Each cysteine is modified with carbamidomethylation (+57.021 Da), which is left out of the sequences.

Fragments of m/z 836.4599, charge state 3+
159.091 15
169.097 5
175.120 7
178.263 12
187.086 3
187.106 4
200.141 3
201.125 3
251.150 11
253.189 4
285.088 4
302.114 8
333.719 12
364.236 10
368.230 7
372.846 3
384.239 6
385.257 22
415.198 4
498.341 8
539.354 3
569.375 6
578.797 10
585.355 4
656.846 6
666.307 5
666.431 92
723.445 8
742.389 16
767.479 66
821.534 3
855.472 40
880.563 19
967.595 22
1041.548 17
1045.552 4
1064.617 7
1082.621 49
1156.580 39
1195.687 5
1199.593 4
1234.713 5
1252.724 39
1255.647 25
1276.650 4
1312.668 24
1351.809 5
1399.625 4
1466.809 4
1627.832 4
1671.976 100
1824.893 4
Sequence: LHLSSGFLWDVGLDSLTPALPLR (very high)
Calculated mass: 2506.3584 Da
Error: -0.2 ppm
Share of listed intensity explained: 77%
Cleavages seen: 17 of 22
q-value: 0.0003
From protein: Protein RRP5 homolog (Pdcd11, Q6NS46)
Organism: Mus musculus
Stretches of unproven order: L1-H2, S4-F7, P21-L22
Marked peaks: {"imm. W": 159.09, "int PA": 169.10, "y1": 175.12, "int LS": 201.13, "b2": 251.15, "int WD": 302.11, "y6(2+)": 333.72, "b3": 364.24, "y3-NH3": 368.23, "y7(2+)": 384.24, "y3": 385.26, "int LWD": 415.20, "y4": 498.34, "y5": 569.38, "b10(2+)": 578.80, "b12(2+)": 656.85, "y6": 666.43, "b7": 742.39, "y7": 767.48, "b8": 855.47, "y8": 880.56, "y9": 967.60, "b9": 1041.55, "y10-H2O": 1064.62, "y10": 1082.62, "b10": 1156.58, "y12-H2O": 1234.71, "y12": 1252.72, "b11": 1255.65, "b12": 1312.67, "y13": 1351.81, "y14": 1466.81, "b15": 1627.83}

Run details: Species of origin: Mus musculus. Experimental condition: strain: EGFP-SSC cell line; material: spermatogonial stem cell lysate; treatment: H3K9me2 peptide bait; time: 48 h differentiation co-culture; extract: biotin-streptavidin peptide pull-down, on-bead digest. For digestion, trypsin was used. Instrument for these spectra: Orbitrap Fusion Lumos. Where isotope peaks gave a fragment's charge, it was converted to its singly charged m/z.